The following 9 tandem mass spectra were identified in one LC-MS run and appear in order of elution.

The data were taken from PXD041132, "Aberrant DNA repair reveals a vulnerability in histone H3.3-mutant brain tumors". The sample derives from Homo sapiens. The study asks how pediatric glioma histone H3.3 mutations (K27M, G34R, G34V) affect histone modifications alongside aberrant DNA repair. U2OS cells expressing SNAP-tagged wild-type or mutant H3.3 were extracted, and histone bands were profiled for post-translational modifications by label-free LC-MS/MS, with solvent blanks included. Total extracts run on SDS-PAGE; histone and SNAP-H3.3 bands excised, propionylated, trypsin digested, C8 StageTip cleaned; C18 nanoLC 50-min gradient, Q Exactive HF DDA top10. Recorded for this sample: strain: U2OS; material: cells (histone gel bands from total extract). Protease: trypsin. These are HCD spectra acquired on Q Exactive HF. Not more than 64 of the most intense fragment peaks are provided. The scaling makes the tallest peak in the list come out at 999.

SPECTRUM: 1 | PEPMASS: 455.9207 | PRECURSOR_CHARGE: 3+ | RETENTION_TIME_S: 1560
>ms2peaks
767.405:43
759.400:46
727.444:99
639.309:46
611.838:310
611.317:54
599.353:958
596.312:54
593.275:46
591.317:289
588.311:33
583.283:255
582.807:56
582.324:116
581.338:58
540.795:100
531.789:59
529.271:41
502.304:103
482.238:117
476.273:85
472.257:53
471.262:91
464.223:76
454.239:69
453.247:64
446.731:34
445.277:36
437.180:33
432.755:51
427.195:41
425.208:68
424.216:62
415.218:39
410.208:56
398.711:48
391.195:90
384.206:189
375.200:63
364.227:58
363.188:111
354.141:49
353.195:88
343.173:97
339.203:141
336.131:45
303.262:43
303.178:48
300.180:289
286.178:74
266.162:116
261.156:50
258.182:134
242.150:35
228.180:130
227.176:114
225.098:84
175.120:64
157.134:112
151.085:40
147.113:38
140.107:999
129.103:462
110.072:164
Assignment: K(prop)TESHKPGK(prop)NK, fairly confident
Explained intensity: 59%
Protein match: Histone H2A type 2-B (H2AC21, Q8IUE6)
What each peak is: 110.072 [imm(H)]; 129.103 [y1-H2O]; 147.113 [y1]; 157.134 [a1]; 225.098 [internal-SH]; 242.150 [internal-GK(prop)]; 258.182 [a2]; 261.156 [y2]; 266.162 [internal-HK]; 286.178 [b2]; 300.180 [y5++]; 336.131 [internal-ESH-H2O]; 339.203 [internal-PGK(prop)]; 353.195 [internal-SHK]; 354.141 [internal-ESH]; 364.227 [y6++]; 375.200 [b6-H2O++]; 384.206 [b6++]; 415.218 [b3]; 424.216 [b7-NH3++]; 432.755 [y7++]; 445.277 [y3]; 453.247 [internal-PGK(prop)N]; 476.273 [y8++]; 482.238 [internal-ESHK]; 502.304 [y4]; 531.789 [y9-H2O++]; 540.795 [y9++]; 582.324 [y5-NH3]; 582.807 [y10-NH3++]; 591.317 [y10++]; 599.353 [y5]; 611.317 [a5]; 639.309 [b5]; 727.444 [y6]; 767.405 [b6]

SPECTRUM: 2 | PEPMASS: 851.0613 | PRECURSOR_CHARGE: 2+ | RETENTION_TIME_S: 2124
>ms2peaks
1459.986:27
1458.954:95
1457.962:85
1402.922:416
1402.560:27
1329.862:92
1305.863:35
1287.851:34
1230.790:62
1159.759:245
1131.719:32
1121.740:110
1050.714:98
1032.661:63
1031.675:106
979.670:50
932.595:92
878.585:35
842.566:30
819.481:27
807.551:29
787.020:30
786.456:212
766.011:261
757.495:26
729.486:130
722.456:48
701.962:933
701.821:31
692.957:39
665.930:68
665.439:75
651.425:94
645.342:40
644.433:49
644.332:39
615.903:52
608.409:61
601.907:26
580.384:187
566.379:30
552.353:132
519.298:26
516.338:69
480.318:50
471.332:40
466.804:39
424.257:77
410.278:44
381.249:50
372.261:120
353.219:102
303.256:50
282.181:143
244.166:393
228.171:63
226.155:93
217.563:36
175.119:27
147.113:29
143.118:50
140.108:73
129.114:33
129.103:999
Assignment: AVKPK(prop)AAKPK(prop)VVKPK, fairly confident; or AVKPK(prop)AAK(prop)PKVVKPK, doubtful
The fragments leave the site open.
Explained intensity: 76%
Protein match: Histone H1.2 (H1-2, P16403)
What each peak is (best match): 129.103 [y1-H2O]; 143.118 [a2]; 147.113 [y1]; 226.155 [y2-H2O]; 228.171 [internal-VK]; 244.166 [y2]; 282.181 [b3-NH3]; 353.219 [b7-NH3++]; 372.261 [y3]; 381.249 [internal-PK(prop)V]; 410.278 [internal-KPK(prop)]; 424.257 [internal-PK(prop)AA]; 471.332 [y4]; 480.318 [internal-PK(prop)VV]; 552.353 [internal-PK(prop)AAK]; 580.384 [b5]; 615.903 [b11++]; 651.425 [b6]; 665.439 [b12++]; 701.962 [y12++]; 722.456 [b7]; 729.486 [b13++]; 757.495 [y13-NH3++]; 766.011 [y13++]; 979.670 [y8]; 1050.714 [y9]; 1121.740 [y10]; 1131.719 [b10]; 1230.790 [b11]; 1305.863 [y11]; 1329.862 [b12]; 1402.922 [y12]; 1457.962 [b13]; 1458.954 [b13 isotope]

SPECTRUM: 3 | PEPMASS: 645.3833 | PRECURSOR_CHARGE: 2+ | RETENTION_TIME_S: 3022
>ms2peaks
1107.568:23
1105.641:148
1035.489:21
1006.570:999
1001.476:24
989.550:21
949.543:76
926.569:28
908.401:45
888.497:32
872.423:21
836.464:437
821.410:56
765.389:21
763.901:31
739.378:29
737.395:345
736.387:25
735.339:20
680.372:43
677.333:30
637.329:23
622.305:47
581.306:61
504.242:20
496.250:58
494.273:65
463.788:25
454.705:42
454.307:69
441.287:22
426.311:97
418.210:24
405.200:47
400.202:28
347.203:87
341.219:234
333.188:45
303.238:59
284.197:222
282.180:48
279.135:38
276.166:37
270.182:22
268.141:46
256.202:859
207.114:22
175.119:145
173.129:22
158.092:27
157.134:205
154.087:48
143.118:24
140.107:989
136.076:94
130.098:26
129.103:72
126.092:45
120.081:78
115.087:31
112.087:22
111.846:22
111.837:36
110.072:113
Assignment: K(prop)VGIVGK(prop)YGTR, fairly confident
Explained intensity: 62%
Protein match: Large ribosomal subunit protein eL43 (RPL37A, P61513)
What each peak is: 112.087 [imm(R-NH3)]; 136.076 [imm(Y)]; 157.134 [a1]; 158.092 [y1-NH3]; 175.119 [y1]; 256.202 [a2]; 270.182 [internal-VGI]; 276.166 [y2]; 284.197 [b2]; 333.188 [y3]; 341.219 [b3]; 426.311 [a4]; 454.307 [b4]; 496.250 [y4]; 680.372 [y5]; 737.395 [y6]; 836.464 [y7]; 949.543 [y8]; 989.550 [y9-NH3]; 1006.570 [y9]; 1105.641 [y10]

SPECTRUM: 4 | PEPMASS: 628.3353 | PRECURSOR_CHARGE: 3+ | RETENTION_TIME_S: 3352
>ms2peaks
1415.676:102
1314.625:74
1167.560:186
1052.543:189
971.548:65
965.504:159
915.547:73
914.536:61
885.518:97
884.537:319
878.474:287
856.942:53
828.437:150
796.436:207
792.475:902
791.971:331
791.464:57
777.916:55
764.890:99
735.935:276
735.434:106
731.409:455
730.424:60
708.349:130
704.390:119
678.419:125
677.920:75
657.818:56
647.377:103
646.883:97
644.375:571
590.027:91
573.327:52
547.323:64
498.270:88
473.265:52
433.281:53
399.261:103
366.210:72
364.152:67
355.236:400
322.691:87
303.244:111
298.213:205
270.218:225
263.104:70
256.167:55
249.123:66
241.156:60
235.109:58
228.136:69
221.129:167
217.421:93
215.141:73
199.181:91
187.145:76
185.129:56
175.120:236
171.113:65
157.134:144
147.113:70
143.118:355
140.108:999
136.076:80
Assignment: GLK(prop)LTFDSSFSPNTGKK, fairly confident
Explained intensity: 37%
Protein match: Non-selective voltage-gated ion channel VDAC1 (VDAC1, P21796)
What each peak is: 143.118 [a2]; 147.113 [y1]; 171.113 [b2]; 322.691 [y6++]; 355.236 [b3]; 364.152 [internal-TFD]; 366.210 [y7++]; 399.261 [internal-K(prop)LT]; 433.281 [y4]; 498.270 [internal-PNTGK]; 547.323 [y5]; 644.375 [y6]; 657.818 [y12++]; 708.349 [y13++]; 731.409 [y7]; 764.890 [y14++]; 856.942 [y15++]; 878.474 [y8]; 965.504 [y9]; 1052.543 [y10]; 1167.560 [y11]; 1314.625 [y12]; 1415.676 [y13]

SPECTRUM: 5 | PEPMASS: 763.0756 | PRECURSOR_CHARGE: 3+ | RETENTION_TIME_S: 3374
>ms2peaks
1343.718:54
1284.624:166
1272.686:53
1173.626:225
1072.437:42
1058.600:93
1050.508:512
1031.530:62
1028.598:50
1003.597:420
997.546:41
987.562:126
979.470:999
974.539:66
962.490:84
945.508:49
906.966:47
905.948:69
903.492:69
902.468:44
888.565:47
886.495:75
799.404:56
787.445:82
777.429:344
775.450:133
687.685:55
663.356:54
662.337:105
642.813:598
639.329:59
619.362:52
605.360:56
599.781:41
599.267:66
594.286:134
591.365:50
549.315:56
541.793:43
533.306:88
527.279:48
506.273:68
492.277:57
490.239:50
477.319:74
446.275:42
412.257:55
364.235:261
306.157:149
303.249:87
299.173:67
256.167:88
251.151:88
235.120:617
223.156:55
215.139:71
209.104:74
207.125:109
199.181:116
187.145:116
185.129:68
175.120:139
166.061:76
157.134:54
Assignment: LIHLNK(prop)IDPHAPNEMLYGR, fairly confident
Explained intensity: 64%
Protein match: Glutathione S-transferase LANCL1 (LANCL1, O43813)
What each peak is: 175.120 [y1]; 199.181 [a2]; 207.125 [internal-PH-CO]; 209.104 [internal-HA]; 223.156 [internal-IH-CO]; 235.120 [internal-PH]; 251.151 [internal-IH]; 299.173 [internal-NK(prop)]; 306.157 [internal-PHA]; 364.235 [b3]; 412.257 [internal-LNK(prop)]; 477.319 [b4]; 490.239 [y8++]; 549.315 [internal-HLNK(prop)]; 591.365 [b5]; 594.286 [y10++]; 619.362 [b10++]; 639.329 [y5]; 642.813 [y11++]; 687.685 [y17+++]; 888.565 [b7]; 905.948 [y15++]; 962.490 [y16++]; 979.470 [y8]; 1003.597 [b8]; 1050.508 [y9]; 1284.624 [y11]

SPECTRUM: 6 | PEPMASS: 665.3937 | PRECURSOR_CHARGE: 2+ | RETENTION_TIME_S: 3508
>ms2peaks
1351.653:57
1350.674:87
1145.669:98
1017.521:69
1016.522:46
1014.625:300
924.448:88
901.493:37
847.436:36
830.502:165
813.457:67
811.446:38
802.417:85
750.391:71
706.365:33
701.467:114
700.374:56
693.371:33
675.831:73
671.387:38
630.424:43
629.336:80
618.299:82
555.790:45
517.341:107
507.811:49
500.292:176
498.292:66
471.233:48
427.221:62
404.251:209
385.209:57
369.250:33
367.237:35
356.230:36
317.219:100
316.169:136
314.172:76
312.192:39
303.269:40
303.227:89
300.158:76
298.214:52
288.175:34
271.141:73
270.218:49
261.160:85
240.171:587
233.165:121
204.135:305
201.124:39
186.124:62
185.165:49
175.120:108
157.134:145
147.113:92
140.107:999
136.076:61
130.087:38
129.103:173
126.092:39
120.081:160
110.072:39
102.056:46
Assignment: K(prop)MK(prop)EALLSIGK, fairly confident
Explained intensity: 43%
Protein match: Protein FAM136A (FAM136A, Q96C01)
What each peak is: 102.056 [imm(E)]; 129.103 [y1-H2O]; 130.087 [y1-NH3]; 147.113 [y1]; 157.134 [a1]; 186.124 [y2-H2O]; 204.135 [y2]; 288.175 [a2]; 298.214 [internal-ALL]; 314.172 [internal-EAL]; 316.169 [b2]; 317.219 [y3]; 385.209 [internal-K(prop)EA]; 404.251 [y4]; 498.292 [b8-H2O++]; 500.292 [b3]; 507.811 [y9++]; 517.341 [y5]; 629.336 [b4]; 630.424 [y6]; 700.374 [b5]; 701.467 [y7]; 813.457 [b6]; 830.502 [y8]; 1014.625 [y9]; 1145.669 [y10]

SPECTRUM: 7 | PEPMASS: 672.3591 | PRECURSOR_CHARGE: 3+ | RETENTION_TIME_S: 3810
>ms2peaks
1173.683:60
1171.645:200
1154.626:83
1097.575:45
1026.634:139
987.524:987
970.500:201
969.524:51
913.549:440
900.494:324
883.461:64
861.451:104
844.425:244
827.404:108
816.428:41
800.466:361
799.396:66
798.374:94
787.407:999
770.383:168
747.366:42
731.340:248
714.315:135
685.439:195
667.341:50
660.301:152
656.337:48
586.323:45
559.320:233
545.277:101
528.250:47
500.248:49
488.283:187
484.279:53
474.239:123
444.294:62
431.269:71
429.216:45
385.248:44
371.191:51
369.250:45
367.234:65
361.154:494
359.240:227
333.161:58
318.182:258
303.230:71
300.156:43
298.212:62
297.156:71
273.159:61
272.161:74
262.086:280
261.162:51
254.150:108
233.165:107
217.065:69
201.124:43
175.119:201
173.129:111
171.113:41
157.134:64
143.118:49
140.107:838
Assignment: M(ox)NVLADALK(prop)SINNAEK(prop)R, fairly confident
Explained intensity: 67%
Protein match: Small ribosomal subunit protein uS8 (RPS15A, P62244)
What each peak is: 173.129 [internal-SI-CO]; 175.119 [y1]; 201.124 [internal-SI]; 254.150 [internal-K(prop)S-H2O]; 262.086 [b2]; 272.161 [internal-K(prop)S]; 297.156 [b3-CH4SO]; 298.212 [internal-LK(prop)]; 300.156 [internal-LAD]; 333.161 [a3]; 359.240 [y2]; 361.154 [b3]; 367.234 [internal-LK(prop)S-H2O]; 369.250 [internal-ALK(prop)]; 371.191 [internal-LADA]; 385.248 [internal-LK(prop)S]; 474.239 [b4]; 484.279 [internal-DALK(prop)]; 488.283 [y3]; 528.250 [b5-NH3]; 545.277 [b5]; 559.320 [y4]; 586.323 [y9++]; 656.337 [y5-NH3]; 660.301 [b6]; 667.341 [b7-CH4SO]; 714.315 [b7-NH3]; 731.340 [b7]; 770.383 [y6-NH3]; 787.407 [y6]; 816.428 [a8]; 827.404 [b8-NH3]; 844.425 [b8]; 883.461 [y7-NH3]; 900.494 [y7]; 970.500 [y8-NH3]; 987.524 [y8]; 1097.575 [b10-H2O]; 1154.626 [y9-NH3]; 1171.645 [y9]

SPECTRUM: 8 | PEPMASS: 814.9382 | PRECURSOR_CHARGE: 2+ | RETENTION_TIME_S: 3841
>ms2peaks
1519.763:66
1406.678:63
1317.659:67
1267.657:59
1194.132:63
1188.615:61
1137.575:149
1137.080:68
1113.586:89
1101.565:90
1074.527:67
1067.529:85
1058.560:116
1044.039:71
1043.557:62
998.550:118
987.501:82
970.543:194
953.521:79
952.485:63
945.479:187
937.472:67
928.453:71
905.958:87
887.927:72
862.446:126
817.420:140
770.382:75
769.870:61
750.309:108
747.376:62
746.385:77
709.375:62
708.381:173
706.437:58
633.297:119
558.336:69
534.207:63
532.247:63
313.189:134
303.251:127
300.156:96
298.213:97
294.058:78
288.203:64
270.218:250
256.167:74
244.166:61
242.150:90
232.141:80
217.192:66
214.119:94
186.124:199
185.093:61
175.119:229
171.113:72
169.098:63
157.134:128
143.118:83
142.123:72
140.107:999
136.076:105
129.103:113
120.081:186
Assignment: GLVDK(prop)LQALTGNEGR picked at isotope +2, fairly confident
Explained intensity: 17%
Protein match: Anamorsin (CIAPIN1, Q6FI81)
What each peak is: 143.118 [a2]; 171.113 [b2]; 175.119 [y1]; 232.141 [y2]; 532.247 [y5]; 633.297 [y6]; 746.385 [y7]; 817.420 [y8]; 928.453 [y9-NH3]; 945.479 [y9]; 1058.560 [y10]

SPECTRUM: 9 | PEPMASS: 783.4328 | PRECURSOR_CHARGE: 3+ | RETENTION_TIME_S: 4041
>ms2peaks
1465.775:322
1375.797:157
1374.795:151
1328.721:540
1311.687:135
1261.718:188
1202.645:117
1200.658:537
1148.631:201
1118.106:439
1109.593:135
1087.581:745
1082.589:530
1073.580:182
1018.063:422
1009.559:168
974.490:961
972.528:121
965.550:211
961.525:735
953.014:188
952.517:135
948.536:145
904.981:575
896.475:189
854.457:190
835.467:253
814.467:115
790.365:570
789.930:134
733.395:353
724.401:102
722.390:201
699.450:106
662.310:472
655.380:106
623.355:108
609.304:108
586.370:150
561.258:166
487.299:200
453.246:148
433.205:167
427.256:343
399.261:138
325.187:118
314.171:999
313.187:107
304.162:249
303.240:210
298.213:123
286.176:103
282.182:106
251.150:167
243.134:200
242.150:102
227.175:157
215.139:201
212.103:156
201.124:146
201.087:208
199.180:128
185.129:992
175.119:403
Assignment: IAELLTELHQLIK(prop)QTQEER, fairly confident
Explained intensity: 83%
Protein match: SAGA-associated factor 29 (SGF29, Q96ES7)
What each peak is: 175.119 [y1]; 185.129 [b2]; 199.180 [internal-LL-CO]; 201.087 [internal-AE]; 215.139 [internal-LT]; 227.175 [internal-LL]; 242.150 [internal-QL]; 243.134 [internal-EL]; 251.150 [internal-LH]; 286.176 [a3]; 298.213 [internal-IK(prop)]; 304.162 [y2]; 313.187 [internal-K(prop)Q]; 314.171 [b3]; 399.261 [a4]; 427.256 [b4]; 433.205 [y3]; 561.258 [y4]; 662.310 [y5]; 733.395 [y11++]; 789.930 [y12++]; 790.365 [y6]; 854.457 [y13++]; 896.475 [y14-NH3++]; 904.981 [y14++]; 952.517 [y15-H2O++]; 953.014 [y15-NH3++]; 961.525 [y15++]; 974.490 [y7]; 1009.559 [y16-NH3++]; 1018.063 [y16++]; 1073.580 [y17-H2O++]; 1082.589 [y17++]; 1087.581 [y8]; 1109.593 [y18-NH3++]; 1118.106 [y18++]; 1148.631 [b10]; 1200.658 [y9]; 1261.718 [b11]; 1311.687 [y10-NH3]; 1328.721 [y10]; 1374.795 [b12]; 1375.797 [b12 isotope]; 1465.775 [y11]